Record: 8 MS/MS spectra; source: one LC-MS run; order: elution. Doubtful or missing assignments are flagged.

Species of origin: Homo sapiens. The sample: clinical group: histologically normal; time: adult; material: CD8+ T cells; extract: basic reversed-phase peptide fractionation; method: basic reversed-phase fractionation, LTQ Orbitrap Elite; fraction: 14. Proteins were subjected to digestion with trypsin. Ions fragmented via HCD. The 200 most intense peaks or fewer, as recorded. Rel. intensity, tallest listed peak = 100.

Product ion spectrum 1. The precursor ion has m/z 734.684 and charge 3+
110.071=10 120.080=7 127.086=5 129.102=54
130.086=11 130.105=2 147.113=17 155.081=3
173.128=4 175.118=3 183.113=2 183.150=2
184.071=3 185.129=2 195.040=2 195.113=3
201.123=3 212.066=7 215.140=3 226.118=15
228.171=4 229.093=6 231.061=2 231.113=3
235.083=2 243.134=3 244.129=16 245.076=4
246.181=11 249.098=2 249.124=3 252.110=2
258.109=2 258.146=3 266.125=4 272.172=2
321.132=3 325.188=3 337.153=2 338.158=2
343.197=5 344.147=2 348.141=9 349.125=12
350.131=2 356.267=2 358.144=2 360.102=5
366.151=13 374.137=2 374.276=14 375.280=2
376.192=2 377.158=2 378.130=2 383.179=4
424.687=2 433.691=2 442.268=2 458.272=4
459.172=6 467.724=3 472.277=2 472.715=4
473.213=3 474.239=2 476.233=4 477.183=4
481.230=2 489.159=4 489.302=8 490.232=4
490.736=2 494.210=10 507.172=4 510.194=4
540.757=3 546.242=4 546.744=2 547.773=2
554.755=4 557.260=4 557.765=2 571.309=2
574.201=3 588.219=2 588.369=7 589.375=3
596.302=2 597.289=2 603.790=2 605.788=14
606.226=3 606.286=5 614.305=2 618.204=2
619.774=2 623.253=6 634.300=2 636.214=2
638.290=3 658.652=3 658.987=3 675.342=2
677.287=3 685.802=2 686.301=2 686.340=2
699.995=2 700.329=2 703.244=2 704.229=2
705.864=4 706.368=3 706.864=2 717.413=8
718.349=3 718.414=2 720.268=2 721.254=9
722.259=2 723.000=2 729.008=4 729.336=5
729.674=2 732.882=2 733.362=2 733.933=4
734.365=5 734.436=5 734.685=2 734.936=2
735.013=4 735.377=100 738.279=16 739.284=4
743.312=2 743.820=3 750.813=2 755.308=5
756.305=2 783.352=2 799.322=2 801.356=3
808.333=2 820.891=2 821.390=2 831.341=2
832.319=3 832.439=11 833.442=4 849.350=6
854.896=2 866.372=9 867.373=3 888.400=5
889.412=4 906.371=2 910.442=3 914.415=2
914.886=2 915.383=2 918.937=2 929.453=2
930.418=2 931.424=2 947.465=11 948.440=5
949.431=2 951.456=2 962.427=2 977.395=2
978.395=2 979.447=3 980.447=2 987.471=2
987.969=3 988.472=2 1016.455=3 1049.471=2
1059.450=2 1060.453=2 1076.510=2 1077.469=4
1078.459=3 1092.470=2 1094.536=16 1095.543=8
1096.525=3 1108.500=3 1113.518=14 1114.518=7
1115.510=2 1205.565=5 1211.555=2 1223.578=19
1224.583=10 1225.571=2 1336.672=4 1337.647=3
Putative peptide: NNHQEDKIEFDN(+0.98)EVDKVK (confidence 99%)
Modified residues: deamidation on N12
Species: Homo sapiens
Observed mass: 2201.030 Da
Peak annotations: 147.113 y1, 246.181 y2, 374.276 y3, 489.302 y4, 588.369 y5, 717.413 y6, 832.439 y7, 947.465 y8, 474.239 y8++, 1094.536 y9, 547.773 y9++, 1223.578 y10, 1336.672 y11, 732.882 y12++, 918.937 y15++, 987.471 y16++, 658.652 y16+++, 229.093 b2, 366.151 b3, 494.210 b4, 623.253 b5, 738.279 b6, 866.372 b7, 433.691 b7++, 490.232 b8++, 1108.500 b9, 554.755 b9++, 685.802 b11++, 743.312 b12++, 914.886 b15++, 129.102 y1-H2O, 130.086 y1-NH3, 228.171 y2-H2O, 356.267 y3-H2O, 472.277 y4-NH3, 929.453 y8-H2O, 1205.565 y10-H2O, 212.066 b2-NH3, 348.141 b3-H2O, 349.125 b3-NH3, 477.183 b4-NH3, 606.226 b5-NH3, 720.268 b6-H2O, 721.254 b6-NH3, 849.350 b7-NH3, 424.687 b7-H2O++, 962.427 b8-NH3, 481.230 b8-H2O++, 546.242 b9-NH3++, 619.774 b10-NH3++, 677.287 b11-NH3++, 799.322 b13-NH3++, 906.371 b15-NH3++, 338.158 a3, 729.008 precursor-NH3+++, 734.685 precursor+++, 215.140 internal IE-CO, 231.061 internal DN(+0.98), 243.134 internal IE, 244.129 internal DK, 245.076 internal ED, 252.110 internal NH, 258.109 internal QE, 266.125 internal HQ, 343.197 internal VDK, 344.147 internal N(+0.98)EV, 360.102 internal DN(+0.98)E, 378.130 internal FDN(+0.98), 442.268 internal VDKV, 459.172 internal DN(+0.98)EV, 507.172 internal EFDN(+0.98), 510.194 internal HQED, 110.071 Imm-H, 120.080 Imm-F, 130.105 y1-H2O M+1, 350.131 b3-NH3 M+1, 375.280 y3 M+1, 490.736 b8++ M+1, 546.744 b9-NH3++ M+1, 589.375 y5 M+1, 658.987 y16+++ M+1, 686.301 b11++ M+1, 718.414 y6 M+1, 722.259 b6-NH3 M+1, 729.336 precursor-NH3+++ M+1, 729.674 precursor-NH3+++ M+2, 735.013 precursor+++ M+1, 739.284 b6 M+1, 743.820 b12++ M+1, 833.442 y7 M+1, 867.373 b7 M+1, 915.383 b15++ M+1, 987.969 y16++ M+1, 988.472 y16++ M+2, 1095.543 y9 M+1, 1224.583 y10 M+1

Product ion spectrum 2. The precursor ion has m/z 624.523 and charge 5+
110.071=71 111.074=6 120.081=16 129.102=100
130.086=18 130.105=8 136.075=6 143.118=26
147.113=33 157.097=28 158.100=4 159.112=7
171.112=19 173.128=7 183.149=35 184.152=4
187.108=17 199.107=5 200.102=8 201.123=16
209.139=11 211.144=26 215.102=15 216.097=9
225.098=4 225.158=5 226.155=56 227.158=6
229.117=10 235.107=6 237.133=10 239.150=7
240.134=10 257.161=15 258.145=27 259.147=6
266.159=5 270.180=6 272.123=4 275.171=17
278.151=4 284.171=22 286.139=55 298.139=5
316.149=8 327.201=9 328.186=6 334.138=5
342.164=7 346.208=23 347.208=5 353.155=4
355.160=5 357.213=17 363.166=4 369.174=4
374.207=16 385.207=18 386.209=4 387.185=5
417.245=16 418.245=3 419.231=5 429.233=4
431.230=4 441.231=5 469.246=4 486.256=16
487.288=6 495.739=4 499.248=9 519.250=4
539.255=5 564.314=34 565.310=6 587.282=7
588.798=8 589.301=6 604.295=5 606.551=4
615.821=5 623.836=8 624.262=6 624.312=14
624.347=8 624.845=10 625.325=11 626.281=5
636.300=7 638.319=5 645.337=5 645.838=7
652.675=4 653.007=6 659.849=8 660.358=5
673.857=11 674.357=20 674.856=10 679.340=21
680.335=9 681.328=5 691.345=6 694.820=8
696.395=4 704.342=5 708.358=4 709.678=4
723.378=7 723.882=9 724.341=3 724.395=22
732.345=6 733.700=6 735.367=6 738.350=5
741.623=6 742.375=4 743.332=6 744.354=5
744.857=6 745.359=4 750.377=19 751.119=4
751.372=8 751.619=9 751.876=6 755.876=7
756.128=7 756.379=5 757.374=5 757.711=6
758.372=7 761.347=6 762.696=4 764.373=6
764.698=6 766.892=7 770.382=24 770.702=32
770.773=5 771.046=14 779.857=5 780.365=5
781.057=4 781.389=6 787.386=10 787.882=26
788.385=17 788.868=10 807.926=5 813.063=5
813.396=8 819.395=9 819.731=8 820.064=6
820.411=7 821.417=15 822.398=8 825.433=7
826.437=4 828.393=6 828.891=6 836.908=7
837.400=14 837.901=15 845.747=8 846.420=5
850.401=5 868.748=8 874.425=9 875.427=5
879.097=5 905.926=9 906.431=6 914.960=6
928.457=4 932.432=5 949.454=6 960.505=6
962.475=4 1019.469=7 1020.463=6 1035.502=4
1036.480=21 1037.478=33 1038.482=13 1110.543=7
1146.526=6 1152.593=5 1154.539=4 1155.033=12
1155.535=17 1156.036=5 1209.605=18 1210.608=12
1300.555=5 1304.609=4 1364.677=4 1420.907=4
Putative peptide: VGLDVTPKPTSNVHVSVAGSHSQAAN(+0.98)FAAQK (confidence 98%)
Modified residues: deamidation on N26
Species: Homo sapiens
Observed mass: 3117.579 Da
Peak annotations: 147.113 y1, 275.171 y2, 346.208 y3, 417.245 y4, 564.314 y5, 679.340 y6, 750.377 y7, 821.417 y8, 587.282 y11++, 694.820 y14++, 744.354 y15++, 787.882 y16++, 604.295 y18+++, 704.342 y21+++, 770.382 y23+++, 157.097 b2, 270.180 b3, 385.207 b4, 130.086 y1-NH3, 257.161 y2-H2O, 258.145 y2-NH3, 932.432 y9-NH3, 1019.469 y10-NH3, 735.367 y15-H2O++, 807.926 b16-NH3++, 129.102 a2, 357.213 a4, 216.097 internal AGS, 286.139 internal GLD, 298.139 internal DVT-H2O, 316.149 internal DVT, 327.201 internal TPK, 328.186 internal LDV, 334.138 internal AN(+0.98)F, 353.155 internal HSQ, 429.233 internal LDVT, 499.248 internal PTSNV, 625.325 internal PKPTSN, 110.071 Imm-H, 120.081 Imm-F, 111.074 Imm-H M+1, 130.105 a2 M+1, 158.100 b2 M+1, 259.147 y2-NH3 M+1, 347.208 y3 M+1, 386.209 b4 M+1, 418.245 y4 M+1, 744.857 y15++ M+1, 745.359 y15++ M+2, 788.385 y16++ M+1, 1020.463 y10-NH3 M+1

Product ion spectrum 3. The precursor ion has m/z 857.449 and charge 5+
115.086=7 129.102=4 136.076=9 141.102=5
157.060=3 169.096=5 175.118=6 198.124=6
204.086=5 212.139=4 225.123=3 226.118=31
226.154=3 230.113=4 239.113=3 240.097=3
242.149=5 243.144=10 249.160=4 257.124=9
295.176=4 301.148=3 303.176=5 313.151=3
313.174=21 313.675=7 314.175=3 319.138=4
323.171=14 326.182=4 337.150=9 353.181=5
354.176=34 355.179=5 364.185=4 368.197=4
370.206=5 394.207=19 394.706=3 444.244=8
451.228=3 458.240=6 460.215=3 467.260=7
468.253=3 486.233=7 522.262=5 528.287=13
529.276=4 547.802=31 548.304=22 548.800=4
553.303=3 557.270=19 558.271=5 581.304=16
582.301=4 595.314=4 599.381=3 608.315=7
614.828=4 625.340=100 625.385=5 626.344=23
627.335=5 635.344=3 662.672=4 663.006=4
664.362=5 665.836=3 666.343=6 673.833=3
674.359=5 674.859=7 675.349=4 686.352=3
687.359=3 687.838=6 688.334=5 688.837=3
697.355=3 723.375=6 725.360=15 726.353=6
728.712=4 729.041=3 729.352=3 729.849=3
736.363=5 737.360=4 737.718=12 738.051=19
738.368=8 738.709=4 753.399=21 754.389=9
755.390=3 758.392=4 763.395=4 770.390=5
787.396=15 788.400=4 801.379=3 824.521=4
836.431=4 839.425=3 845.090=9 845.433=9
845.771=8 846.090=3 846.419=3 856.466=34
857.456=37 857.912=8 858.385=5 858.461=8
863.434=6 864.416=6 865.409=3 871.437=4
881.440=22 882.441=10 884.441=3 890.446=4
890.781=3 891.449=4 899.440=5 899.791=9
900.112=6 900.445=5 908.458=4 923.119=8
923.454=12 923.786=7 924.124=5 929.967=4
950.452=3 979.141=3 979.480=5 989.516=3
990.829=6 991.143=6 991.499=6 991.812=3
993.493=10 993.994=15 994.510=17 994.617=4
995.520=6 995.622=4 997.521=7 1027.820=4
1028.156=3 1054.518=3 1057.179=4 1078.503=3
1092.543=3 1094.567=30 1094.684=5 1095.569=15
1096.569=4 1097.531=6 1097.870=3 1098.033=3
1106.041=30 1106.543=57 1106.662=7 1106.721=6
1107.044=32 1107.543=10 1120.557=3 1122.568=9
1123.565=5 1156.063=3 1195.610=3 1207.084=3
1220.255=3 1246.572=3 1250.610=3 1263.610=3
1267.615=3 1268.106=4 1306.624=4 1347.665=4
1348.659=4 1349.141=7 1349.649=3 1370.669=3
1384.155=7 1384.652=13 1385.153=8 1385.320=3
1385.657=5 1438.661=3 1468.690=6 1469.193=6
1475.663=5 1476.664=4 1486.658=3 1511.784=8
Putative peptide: KLSDHPPTLPLQQHQHQPQPPQYAPAPQQLQQPPQQR selected as M+1 (confidence 50%) / KLSDHPPTLPLQQ(+0.98)HQHQPQPPQYAPAPQQLQQPPQQR (confidence 10%) / KLSDHPPTLPLQQHQ(+0.98)HQPQPPQYAPAPQQLQQPPQQR (confidence 10%) / KLSDHPPTLPLQ(+0.98)QHQHQPQPPQYAPAPQQLQQPPQQR (confidence 5%)
Observed mass: 4282.209 Da (M+1 peak)
Peak annotations, assuming the first: 175.118 y1, 303.176 y2, 528.287 y4, 625.340 y5, 313.174 y5++, 753.399 y6, 674.359 y11++, 1347.665 y35+++, 444.244 b4, 581.304 b5, 737.718 b19+++, 608.315 y5-NH3, 323.171 internal PQP, 354.176 internal QPQ, 370.206 internal LQQ, 394.207 internal PAPQ, 451.228 internal QPQP, 460.215 internal PQYA, 467.260 internal PLQQ, 486.233 internal PPQY, 522.262 internal PAPQQ, 557.270 internal PPQYA, 723.375 internal PQQLQQ, 136.076 Imm-Y, 313.675 y5++ M+1, 314.175 y5++ M+2, 355.179 internal QPQ M+1, 558.271 internal PPQYA M+1, 626.344 y5 M+1, 674.859 y11++ M+1, 738.051 b19+++ M+1

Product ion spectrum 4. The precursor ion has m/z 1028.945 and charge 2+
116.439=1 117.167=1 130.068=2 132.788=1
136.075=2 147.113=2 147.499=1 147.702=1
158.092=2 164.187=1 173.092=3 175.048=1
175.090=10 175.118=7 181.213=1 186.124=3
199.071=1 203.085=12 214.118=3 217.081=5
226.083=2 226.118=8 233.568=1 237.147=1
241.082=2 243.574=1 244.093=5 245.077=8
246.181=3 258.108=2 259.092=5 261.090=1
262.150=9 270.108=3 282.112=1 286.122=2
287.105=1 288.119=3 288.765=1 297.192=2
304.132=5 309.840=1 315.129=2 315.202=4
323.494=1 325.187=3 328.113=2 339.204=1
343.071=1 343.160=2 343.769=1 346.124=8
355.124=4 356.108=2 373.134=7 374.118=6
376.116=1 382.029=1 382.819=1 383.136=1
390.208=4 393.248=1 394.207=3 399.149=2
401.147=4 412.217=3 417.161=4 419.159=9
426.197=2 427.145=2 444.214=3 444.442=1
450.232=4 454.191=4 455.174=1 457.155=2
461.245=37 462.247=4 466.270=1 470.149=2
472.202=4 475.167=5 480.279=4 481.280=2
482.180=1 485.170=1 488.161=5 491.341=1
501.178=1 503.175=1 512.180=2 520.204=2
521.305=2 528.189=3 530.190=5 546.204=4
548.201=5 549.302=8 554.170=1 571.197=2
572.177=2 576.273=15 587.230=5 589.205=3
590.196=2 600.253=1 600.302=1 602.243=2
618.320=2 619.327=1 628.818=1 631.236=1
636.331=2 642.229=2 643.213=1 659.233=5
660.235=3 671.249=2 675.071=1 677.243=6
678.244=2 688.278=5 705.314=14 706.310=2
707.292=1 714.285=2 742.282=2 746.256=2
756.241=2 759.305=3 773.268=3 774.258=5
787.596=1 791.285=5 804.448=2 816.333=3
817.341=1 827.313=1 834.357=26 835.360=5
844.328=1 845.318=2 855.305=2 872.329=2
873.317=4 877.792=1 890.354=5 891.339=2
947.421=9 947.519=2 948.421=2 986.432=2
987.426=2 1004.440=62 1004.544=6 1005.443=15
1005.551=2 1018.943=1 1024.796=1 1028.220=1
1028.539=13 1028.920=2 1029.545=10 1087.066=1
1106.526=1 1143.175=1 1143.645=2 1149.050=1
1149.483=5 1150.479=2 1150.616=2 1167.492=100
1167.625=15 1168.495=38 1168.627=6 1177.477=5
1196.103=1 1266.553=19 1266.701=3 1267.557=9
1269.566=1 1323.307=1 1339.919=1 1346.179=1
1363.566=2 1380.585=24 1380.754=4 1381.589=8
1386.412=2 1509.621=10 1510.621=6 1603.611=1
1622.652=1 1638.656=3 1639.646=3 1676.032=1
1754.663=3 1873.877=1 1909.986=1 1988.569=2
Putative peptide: MATDEENVYGLEEN(+0.98)AQSR (confidence 99%)
Modified residues: deamidation on N14
Species: Homo sapiens
Observed mass: 2055.875 Da
Peak annotations: 175.118 y1, 262.150 y2, 390.208 y3, 461.245 y4, 576.273 y5, 705.314 y6, 834.357 y7, 203.085 b2, 304.132 b3, 419.159 b4, 548.201 b5, 677.243 b6, 791.285 b7, 890.354 b8, 158.092 y1-NH3, 987.426 y9-NH3, 286.122 b3-H2O, 401.147 b4-H2O, 530.190 b5-H2O, 659.233 b6-H2O, 773.268 b7-H2O, 774.258 b7-NH3, 175.090 a2, 520.204 a5, 270.108 internal ATD-H2O, 288.119 internal ATD, 315.129 internal N(+0.98)AQ, 328.113 internal TDE-H2O, 343.160 internal ENV, 346.124 internal TDE, 355.124 internal EEN-H2O, 356.108 internal DEE-H2O, 373.134 internal EEN, 374.118 internal DEE, 417.161 internal ATDE, 472.202 internal EENV, 475.167 internal TDEE, 488.161 internal DEEN, 136.075 Imm-Y, 462.247 y4 M+1, 660.235 b6-H2O M+1, 678.244 b6 M+1, 835.360 y7 M+1

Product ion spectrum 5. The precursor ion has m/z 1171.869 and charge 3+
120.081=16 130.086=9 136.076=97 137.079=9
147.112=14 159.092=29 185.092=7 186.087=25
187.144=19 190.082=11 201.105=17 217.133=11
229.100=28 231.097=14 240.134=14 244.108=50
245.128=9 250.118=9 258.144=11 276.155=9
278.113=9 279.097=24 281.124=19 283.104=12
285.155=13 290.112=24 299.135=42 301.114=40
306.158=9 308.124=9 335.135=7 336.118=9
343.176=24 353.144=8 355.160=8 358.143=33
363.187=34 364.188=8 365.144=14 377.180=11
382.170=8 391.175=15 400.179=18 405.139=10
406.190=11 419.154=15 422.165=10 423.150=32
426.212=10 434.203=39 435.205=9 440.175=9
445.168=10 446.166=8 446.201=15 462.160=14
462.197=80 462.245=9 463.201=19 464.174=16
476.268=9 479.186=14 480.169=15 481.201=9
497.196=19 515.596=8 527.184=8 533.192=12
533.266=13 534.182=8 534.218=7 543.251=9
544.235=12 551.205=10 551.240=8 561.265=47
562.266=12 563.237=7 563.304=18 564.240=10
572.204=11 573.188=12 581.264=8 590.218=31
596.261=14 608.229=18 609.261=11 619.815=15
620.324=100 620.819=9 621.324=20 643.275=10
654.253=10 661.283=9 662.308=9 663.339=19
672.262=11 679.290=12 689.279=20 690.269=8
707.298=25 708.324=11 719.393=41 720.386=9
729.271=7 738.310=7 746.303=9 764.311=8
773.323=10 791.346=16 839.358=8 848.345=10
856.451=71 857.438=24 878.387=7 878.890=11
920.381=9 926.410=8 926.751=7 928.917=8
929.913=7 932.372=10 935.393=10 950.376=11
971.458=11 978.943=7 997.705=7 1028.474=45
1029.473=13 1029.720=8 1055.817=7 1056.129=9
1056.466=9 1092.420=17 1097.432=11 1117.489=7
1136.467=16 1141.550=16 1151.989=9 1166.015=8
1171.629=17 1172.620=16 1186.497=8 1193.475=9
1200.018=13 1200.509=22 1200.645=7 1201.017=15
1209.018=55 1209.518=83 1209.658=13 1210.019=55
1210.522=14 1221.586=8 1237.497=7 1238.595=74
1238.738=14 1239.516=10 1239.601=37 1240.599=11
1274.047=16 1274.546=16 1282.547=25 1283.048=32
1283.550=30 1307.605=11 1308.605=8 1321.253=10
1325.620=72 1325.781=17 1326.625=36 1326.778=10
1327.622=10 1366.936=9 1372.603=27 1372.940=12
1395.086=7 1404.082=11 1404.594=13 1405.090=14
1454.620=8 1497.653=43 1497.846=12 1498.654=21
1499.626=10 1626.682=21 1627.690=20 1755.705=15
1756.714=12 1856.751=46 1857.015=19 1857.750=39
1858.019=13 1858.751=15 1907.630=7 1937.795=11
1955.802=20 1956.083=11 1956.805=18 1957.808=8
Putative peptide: GSYN(+0.98)GQVGWFPSNYVTEEGDSPLGDHVGSLSEK (confidence 85%)
Modified residues: deamidation on N4
Species: Homo sapiens
Observed mass: 3512.585 Da
Peak annotations: 147.112 y1, 276.155 y2, 363.187 y3, 476.268 y4, 563.304 y5, 620.324 y6, 719.393 y7, 856.451 y8, 619.815 y12++, 663.339 y13++, 308.124 b3, 423.150 b4, 480.169 b5, 608.229 b6, 707.298 b7, 130.086 y1-NH3, 258.144 y2-H2O, 290.112 b3-H2O, 405.139 b4-H2O, 462.160 b5-H2O, 590.218 b6-H2O, 690.269 b7-NH3, 746.303 b8-H2O, 281.124 internal PSN-H2O, 285.155 internal GQV, 299.135 internal PSN, 301.114 internal N(+0.98)GQ, 336.118 internal YN(+0.98)G, 343.176 internal VGW, 364.188 internal YVT, 365.144 internal SNY, 377.180 internal NYV, 391.175 internal GWF, 400.179 internal N(+0.98)GQV, 446.201 internal FPSN, 462.197 internal PSNY, 464.174 internal YN(+0.98)GQ, 561.265 internal PSNYV, 662.308 internal PSNYVT, 120.081 Imm-F, 136.076 Imm-Y, 159.092 Imm-W, 137.079 Imm-Y M+1, 463.201 internal PSNY M+1, 562.266 internal PSNYV M+1, 621.324 y6 M+1

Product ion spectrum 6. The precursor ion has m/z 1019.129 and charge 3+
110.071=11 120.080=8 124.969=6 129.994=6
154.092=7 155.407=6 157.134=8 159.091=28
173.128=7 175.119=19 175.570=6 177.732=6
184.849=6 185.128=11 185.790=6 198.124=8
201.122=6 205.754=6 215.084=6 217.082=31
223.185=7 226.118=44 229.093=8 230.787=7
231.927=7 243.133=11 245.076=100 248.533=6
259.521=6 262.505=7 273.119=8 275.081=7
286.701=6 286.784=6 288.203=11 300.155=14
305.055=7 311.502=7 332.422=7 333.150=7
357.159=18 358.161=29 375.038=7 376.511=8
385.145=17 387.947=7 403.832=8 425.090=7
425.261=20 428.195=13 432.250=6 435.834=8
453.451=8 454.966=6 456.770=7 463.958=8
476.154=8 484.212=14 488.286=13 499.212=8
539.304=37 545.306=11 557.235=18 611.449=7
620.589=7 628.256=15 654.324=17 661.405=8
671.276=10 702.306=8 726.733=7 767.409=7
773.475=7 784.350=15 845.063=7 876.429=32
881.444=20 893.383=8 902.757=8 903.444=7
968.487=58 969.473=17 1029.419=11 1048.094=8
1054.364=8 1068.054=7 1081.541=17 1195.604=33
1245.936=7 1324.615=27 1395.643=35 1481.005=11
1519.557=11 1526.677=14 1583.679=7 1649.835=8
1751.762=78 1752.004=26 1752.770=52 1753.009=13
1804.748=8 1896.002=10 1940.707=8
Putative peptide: DEIEGWSNNC(+57.02)VPQMAENISNLDNHLR (confidence 90%)
Modified residues: carbamidomethylation on C10
Species: Homo sapiens
Observed mass: 3054.365 Da
Peak annotations: 175.119 y1, 288.203 y2, 425.261 y3, 539.304 y4, 654.324 y5, 767.409 y6, 881.444 y7, 968.487 y8, 1195.604 y10, 876.429 y15++, 245.076 b2, 358.161 b3, 217.082 a2, 300.155 internal IEG, 357.159 internal C(+57.02)VP, 428.195 internal PQMA, 476.154 internal SNNC(+57.02), 557.235 internal PQMAE, 671.276 internal PQMAEN, 110.071 Imm-H, 159.091 Imm-W

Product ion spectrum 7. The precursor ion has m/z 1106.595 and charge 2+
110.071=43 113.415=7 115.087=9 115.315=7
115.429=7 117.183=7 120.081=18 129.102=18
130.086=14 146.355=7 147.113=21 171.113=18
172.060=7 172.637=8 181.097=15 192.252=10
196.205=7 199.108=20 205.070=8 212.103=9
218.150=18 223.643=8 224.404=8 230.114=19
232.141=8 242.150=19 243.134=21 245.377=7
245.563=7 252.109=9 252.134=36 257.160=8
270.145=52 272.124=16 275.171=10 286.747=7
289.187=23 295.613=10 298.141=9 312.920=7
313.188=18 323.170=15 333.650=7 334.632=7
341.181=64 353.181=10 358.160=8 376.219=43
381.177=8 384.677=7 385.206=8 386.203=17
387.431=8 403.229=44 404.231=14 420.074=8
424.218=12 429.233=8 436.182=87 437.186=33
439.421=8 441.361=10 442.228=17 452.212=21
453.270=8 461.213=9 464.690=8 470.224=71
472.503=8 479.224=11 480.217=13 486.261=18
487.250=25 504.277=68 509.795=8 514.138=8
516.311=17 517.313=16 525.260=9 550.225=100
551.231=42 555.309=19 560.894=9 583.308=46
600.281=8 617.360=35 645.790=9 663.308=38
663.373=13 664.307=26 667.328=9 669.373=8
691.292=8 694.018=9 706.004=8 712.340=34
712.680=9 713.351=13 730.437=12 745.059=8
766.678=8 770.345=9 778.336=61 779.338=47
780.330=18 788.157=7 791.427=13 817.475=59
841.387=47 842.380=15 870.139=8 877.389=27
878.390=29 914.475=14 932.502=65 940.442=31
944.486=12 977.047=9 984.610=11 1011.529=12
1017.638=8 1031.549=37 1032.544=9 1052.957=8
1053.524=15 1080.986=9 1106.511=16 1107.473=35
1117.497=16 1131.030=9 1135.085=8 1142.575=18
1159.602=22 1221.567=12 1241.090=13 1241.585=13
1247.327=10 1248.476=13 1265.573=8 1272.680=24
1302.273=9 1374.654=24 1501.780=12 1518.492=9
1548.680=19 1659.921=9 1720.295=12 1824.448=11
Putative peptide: PTAAELEEVLQVN(+0.98)SLIQTQK (confidence 98%)
Modified residues: deamidation on N13
Species: Homo sapiens
Observed mass: 2211.175 Da
Peak annotations: 147.113 y1, 275.171 y2, 376.219 y3, 504.277 y4, 617.360 y5, 730.437 y6, 817.475 y7, 932.502 y8, 199.108 b2, 270.145 b3, 341.181 b4, 470.224 b5, 583.308 b6, 841.387 b8, 129.102 y1-H2O, 130.086 y1-NH3, 257.160 y2-H2O, 486.261 y4-H2O, 487.250 y4-NH3, 181.097 b2-H2O, 252.134 b3-H2O, 323.170 b4-H2O, 452.212 b5-H2O, 171.113 a2, 242.150 a3, 313.188 a4, 442.228 a5, 555.309 a6, 272.124 internal AAE, 358.160 internal EEV, 385.206 internal AAEL, 429.233 internal N(+0.98)SLI

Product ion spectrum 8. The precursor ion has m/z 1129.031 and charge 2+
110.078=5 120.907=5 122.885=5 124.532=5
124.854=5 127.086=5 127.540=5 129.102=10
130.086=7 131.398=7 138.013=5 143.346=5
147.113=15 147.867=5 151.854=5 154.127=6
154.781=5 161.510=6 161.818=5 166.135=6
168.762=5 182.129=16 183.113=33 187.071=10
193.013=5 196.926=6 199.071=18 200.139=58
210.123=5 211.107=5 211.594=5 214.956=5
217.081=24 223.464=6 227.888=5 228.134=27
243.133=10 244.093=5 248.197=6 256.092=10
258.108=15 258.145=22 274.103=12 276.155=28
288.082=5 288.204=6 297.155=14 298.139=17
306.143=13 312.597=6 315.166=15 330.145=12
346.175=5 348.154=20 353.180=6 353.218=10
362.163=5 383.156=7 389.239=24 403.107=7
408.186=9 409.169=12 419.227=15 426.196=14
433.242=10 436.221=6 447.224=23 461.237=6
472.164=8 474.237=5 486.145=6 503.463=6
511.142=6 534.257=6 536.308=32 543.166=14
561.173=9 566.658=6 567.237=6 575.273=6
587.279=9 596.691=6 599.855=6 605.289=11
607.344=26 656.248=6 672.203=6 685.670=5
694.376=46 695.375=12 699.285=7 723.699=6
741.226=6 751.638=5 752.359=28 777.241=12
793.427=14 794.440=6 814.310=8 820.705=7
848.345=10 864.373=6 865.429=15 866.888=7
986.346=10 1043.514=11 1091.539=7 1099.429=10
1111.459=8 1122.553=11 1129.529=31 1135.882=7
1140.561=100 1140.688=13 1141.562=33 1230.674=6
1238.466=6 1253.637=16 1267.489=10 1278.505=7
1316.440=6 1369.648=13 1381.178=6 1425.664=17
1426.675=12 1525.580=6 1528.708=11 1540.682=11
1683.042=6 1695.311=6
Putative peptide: QVSEGTDN(+0.98)GDLPSYVSAFIEK (confidence 90%)
Modified residues: deamidation on N8
Species: Homo sapiens
Observed mass: 2256.047 Da
Peak annotations: 147.113 y1, 276.155 y2, 389.239 y3, 536.308 y4, 607.344 y5, 694.376 y6, 228.134 b2, 315.166 b3, 129.102 y1-H2O, 130.086 y1-NH3, 258.145 y2-H2O, 210.123 b2-H2O, 211.107 b2-NH3, 297.155 b3-H2O, 298.139 b3-NH3, 426.196 b4-H2O, 200.139 a2, 256.092 internal SEG-H2O, 274.103 internal SEG, 288.082 internal DN(+0.98)G, 306.143 internal SAF, 330.145 internal PSY-H2O, 348.154 internal PSY, 403.107 internal DN(+0.98)GD, 419.227 internal SAFI, 447.224 internal PSYV, 461.237 internal LPSY, 534.257 internal PSYVS, 605.289 internal PSYVSA, 695.375 y6 M+1